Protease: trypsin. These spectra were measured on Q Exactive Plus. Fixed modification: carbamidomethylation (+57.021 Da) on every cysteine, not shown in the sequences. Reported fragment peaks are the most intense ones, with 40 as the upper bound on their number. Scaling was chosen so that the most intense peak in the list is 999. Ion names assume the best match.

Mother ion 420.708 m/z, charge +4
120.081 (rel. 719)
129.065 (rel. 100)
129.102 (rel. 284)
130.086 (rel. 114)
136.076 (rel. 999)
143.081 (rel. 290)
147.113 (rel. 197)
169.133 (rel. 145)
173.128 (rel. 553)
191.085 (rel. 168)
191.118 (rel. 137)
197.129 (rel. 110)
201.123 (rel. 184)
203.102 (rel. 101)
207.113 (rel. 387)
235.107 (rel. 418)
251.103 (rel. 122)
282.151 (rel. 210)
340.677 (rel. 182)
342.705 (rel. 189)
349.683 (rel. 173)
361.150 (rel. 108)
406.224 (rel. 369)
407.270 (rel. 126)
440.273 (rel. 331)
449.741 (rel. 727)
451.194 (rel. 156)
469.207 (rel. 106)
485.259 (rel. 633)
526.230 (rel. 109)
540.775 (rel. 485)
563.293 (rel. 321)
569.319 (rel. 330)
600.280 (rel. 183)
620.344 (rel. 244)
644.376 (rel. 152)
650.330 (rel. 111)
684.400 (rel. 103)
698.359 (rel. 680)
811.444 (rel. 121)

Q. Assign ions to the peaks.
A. 120.081 is Imm-F | 129.102 is y1-H2O | 130.086 is y1-NH3 | 136.076 is Imm-Y | 147.113 is y1 | 173.128 is internal-SI-CO | 201.123 is internal-SI | 207.113 is a2 | 235.107 is b2 | 340.677 is y5-H2O++ | 349.683 is y5++ | 406.224 is y6++ | 440.273 is y3 | 449.741 is y7++ | 451.194 is b4-H2O | 469.207 is b4 | 485.259 is y8++ | 526.230 is b5 | 540.775 is y9-NH3++ | 569.319 is y4 | 698.359 is y5 | 811.444 is y6

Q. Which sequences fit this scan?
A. YAFSGGQASIEEHRK
Conf.: secure